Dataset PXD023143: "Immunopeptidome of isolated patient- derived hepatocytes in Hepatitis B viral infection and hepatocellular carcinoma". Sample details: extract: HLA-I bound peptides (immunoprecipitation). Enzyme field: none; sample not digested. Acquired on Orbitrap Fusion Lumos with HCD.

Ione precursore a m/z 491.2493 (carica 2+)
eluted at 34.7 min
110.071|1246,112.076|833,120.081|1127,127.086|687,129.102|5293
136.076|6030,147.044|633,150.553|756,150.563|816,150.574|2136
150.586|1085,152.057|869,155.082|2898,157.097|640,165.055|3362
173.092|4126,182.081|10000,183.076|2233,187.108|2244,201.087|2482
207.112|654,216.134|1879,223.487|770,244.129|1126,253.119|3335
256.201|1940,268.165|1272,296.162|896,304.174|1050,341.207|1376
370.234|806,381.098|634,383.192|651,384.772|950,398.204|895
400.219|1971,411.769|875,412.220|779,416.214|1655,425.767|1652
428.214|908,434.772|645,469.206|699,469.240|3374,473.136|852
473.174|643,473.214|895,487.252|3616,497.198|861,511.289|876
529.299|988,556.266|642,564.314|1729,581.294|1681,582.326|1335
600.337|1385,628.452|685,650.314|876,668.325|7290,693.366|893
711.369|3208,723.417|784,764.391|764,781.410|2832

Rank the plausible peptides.
EAISKAEAY
Estimated confidence: 99%

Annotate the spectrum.
136.076 [Y immonium]; 173.092 [a2]; 182.081 [y1]; 183.076 [b2-H2O]; 201.087 [b2]; 216.134 [internal-SK]; 253.119 [y2]; 296.162 [b3-H2O]; 383.192 [b4-H2O]; 400.219 [internal-KAEA]; 416.214 [internal-SKAE]; 511.289 [b5-H2O]; 529.299 [b5]; 581.294 [y5]; 582.326 [b6-H2O]; 600.337 [b6]; 650.314 [y6-H2O]; 668.325 [y6]; 711.369 [b7-H2O]; 781.410 [y7]

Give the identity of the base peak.
The ion at m/z 182.081 is y1, corresponding to the last residue (Y), charge 1+.

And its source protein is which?
Rab effector MyRIP (MYRIP, Q8NFW9), residues 204 to 212.

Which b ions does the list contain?
b2, b5 and b6.

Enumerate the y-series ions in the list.
y1, y2, y5, y6 and y7.